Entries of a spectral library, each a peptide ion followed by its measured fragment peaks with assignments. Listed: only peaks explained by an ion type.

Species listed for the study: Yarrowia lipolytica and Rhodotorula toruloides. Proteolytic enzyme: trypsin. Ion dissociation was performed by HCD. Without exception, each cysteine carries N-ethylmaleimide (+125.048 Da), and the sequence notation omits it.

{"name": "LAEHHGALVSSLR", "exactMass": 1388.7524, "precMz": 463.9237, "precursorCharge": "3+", "mzs": [110.070, 157.132, 175.118, 185.128, 201.122, 267.108, 275.124, 320.137, 323.159, 338.144, 358.677, 375.234, 404.166, 415.219, 462.266, 470.272, 475.206, 538.800, 561.334, 594.318, 603.322, 629.837, 638.841, 645.311, 674.418, 716.345, 745.458, 802.476, 829.431, 939.537], "intensities": [203, 269, 145, 121, 39, 72, 44, 48, 102, 103, 347, 139, 36, 305, 999, 335, 52, 317, 592, 179, 187, 97, 999, 76, 239, 476, 89, 460, 320, 341], "label": ["imm(H)", "a2", "y1", "b2", "internal SL", "internal EH", "internal HH", "internal AEH-18", "b6(2+)", "internal AEH", "b7(2+)", "y3", "internal EHH", "b8(2+)", "y4", "y9(2+)", "internal AEHH", "y10(2+)", "y5", "y11-18(2+)", "y11(2+)", "y12-18(2+)", "y12(2+)", "b6", "y6", "b7", "y7", "y8", "b8", "y9"]}
Assignment confidence: secure

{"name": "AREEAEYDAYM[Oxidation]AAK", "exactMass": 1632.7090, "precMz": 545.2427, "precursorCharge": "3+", "mzs": [129.101, 136.075, 147.112, 201.122, 218.149, 289.187, 436.222, 486.231, 529.273, 535.285, 557.267, 599.284, 606.321, 658.316, 670.320, 686.310, 721.349, 785.348, 849.373, 948.410, 964.401, 1035.438], "intensities": [130, 604, 196, 251, 66, 70, 118, 159, 61, 87, 268, 368, 117, 145, 372, 999, 166, 451, 98, 214, 215, 81], "label": ["y1-18", "imm(Y)", "y1", "y2-17", "y2", "y3", "y4", "b4", "a5", "y5-64", "b5", "y5", "y6-64", "a6", "y6", "b6", "y7-64", "y7", "b7", "y8", "b8", "b9"]}
Assignment confidence: secure

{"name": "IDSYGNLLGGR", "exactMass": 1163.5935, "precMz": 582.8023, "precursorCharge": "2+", "mzs": [136.075, 175.118, 201.123, 203.066, 223.107, 229.118, 232.139, 251.103, 289.161, 298.140, 316.150, 402.246, 423.151, 425.234, 459.743, 460.237, 461.202, 468.748, 515.330, 573.798, 629.372, 632.260, 633.252, 650.277, 669.362, 686.393, 745.351, 746.337, 763.358, 849.457, 918.472, 919.458, 936.487, 1033.503, 1034.490, 1051.514], "intensities": [74, 42, 247, 25, 159, 473, 47, 35, 346, 97, 181, 331, 29, 24, 40, 20, 24, 33, 166, 78, 192, 21, 34, 25, 34, 969, 28, 32, 34, 356, 26, 40, 999, 65, 41, 692], "label": ["imm(Y)", "y1", "a2", "internal DS", "internal SY-28", "b2", "y2", "internal SY", "y3", "b3-18", "b3", "y4", "internal DSYG", "y8(2+)", "y9-18(2+)", "y9-17(2+)", "b4-18", "y9(2+)", "y5", "prec-18(2+)", "y6", "b6-18", "b6-17", "b6", "y7-17", "y7", "b7-18", "b7-17", "b7", "y8", "y9-18", "y9-17", "y9", "y10-18", "y10-17", "y10"]}
Assignment confidence: secure

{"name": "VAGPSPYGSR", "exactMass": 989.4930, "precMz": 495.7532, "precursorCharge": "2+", "mzs": [127.086, 136.075, 143.117, 155.081, 157.096, 171.112, 175.118, 185.091, 224.104, 228.133, 242.113, 290.147, 313.152, 319.172, 324.658, 333.664, 373.184, 382.190, 394.208, 401.696, 410.700, 412.219, 437.214, 446.220, 482.236, 486.751, 579.288, 648.313, 666.320, 763.373, 803.368, 820.394, 891.431], "intensities": [92, 31, 301, 92, 37, 277, 53, 97, 27, 82, 176, 238, 28, 71, 343, 80, 32, 412, 30, 95, 468, 24, 64, 148, 80, 48, 800, 23, 320, 279, 19, 999, 403], "label": ["internal GP-28", "imm(Y)", "a2", "internal GP", "internal PS-28", "b2", "y1", "internal PS", "internal GPS-18", "b3", "internal GPS", "y5(2+)", "internal AGPS", "y3", "y6-18(2+)", "y6(2+)", "y7-18(2+)", "y7(2+)", "b5-18", "y8-18(2+)", "y8(2+)", "b5", "y9-18(2+)", "y9(2+)", "y4", "prec-18(2+)", "y5", "y6-18", "y6", "y7", "y8-17", "y8", "y9"]}
Assignment confidence: secure

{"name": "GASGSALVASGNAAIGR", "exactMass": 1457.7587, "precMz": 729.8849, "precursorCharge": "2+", "mzs": [175.117, 232.139, 345.225, 360.153, 413.175, 431.189, 516.273, 526.260, 544.272, 625.327, 643.341, 658.361, 745.393, 816.430, 915.496, 1028.583, 1099.619], "intensities": [47, 88, 67, 51, 59, 82, 60, 157, 199, 111, 138, 251, 431, 999, 767, 362, 165], "label": ["y1", "y2", "y3", "b5", "b6-18", "b6", "a7", "b7-18", "b7", "b8-18", "b8", "y7", "y8", "y9", "y10", "y11", "y12"]}
Assignment confidence: secure